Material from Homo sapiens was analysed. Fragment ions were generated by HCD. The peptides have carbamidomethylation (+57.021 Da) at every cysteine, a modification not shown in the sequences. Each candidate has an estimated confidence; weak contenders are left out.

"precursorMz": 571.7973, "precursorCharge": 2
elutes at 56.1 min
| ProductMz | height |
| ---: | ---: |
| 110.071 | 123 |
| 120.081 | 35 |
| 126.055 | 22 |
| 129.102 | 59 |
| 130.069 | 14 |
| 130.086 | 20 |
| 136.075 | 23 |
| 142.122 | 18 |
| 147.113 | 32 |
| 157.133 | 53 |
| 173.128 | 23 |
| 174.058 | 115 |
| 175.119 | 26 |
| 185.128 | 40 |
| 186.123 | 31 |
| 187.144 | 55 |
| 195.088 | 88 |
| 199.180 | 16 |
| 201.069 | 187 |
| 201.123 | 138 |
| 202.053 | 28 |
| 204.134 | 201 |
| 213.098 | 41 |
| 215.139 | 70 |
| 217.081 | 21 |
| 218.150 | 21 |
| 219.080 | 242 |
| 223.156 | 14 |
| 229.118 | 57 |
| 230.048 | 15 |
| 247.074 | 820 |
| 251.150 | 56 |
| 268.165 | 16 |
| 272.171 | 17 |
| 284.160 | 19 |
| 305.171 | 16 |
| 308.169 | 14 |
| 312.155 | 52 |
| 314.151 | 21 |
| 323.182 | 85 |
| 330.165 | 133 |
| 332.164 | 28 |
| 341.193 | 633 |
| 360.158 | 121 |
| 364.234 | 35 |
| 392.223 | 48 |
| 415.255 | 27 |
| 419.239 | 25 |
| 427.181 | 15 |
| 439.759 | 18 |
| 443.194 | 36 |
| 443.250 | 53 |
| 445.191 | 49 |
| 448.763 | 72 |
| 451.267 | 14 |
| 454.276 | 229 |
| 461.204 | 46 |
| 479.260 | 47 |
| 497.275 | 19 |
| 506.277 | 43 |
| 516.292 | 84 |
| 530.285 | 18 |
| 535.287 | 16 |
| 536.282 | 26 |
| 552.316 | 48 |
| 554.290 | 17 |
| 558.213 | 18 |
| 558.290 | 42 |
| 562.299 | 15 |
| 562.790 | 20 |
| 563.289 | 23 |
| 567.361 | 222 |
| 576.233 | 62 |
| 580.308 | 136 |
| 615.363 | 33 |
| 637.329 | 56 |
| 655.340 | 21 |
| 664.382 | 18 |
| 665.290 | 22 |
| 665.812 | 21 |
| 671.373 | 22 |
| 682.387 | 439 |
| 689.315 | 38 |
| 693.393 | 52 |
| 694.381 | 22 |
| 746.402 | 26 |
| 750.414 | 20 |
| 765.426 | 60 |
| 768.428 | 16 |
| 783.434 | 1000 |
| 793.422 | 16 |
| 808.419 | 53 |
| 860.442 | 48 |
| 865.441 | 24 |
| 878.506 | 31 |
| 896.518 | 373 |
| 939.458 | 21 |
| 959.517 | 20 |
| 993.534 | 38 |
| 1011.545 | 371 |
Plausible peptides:
#1 MDITDIIHGK | confident
Calculated monoisotopic mass: 1141.5801 Da; Backbone bonds with an ion: 9 of 9
Fragment assignments: 110.071 -> H immonium, 129.102 -> y1-H2O+, 130.086 -> y1-NH3+, 147.113 -> y1+, 186.123 -> y2-H2O+, 187.144 -> IT-CO internal, 195.088 -> HG internal, 201.123 -> DI-CO internal, 204.134 -> y2+, 215.139 -> IT internal, 217.081 -> TD internal, 219.080 -> a2+, 223.156 -> IH-CO internal, 229.118 -> DI internal, 247.074 -> b2+, 251.150 -> IH internal, 308.169 -> IHG internal, 312.155 -> DIT-H2O internal, 323.182 -> y3-H2O+, 330.165 -> DIT internal, 332.164 -> a3+, 341.193 -> y3+, 360.158 -> b3+, 364.234 -> IIH internal, 392.223 -> y7++, 439.759 -> y8-H2O++, 443.194 -> b4-H2O+, 443.250 -> ITDI internal, 445.191 -> DITD internal, 448.763 -> y8++, 454.276 -> y4+, 461.204 -> b4+, 479.260 -> DIIH internal, 497.275 -> y9-H2O++, 506.277 -> y9++, 562.790 -> precursor-H2O++, 563.289 -> precursor-H2O++ M+1, 567.361 -> y5+, 576.233 -> b5+, 664.382 -> y6-H2O+, 682.387 -> y6+, 689.315 -> b6+, 765.426 -> y7-H2O+, 783.434 -> y7+, 878.506 -> y8-H2O+, 896.518 -> y8+, 939.458 -> b8+, 993.534 -> y9-H2O+, 1011.545 -> y9+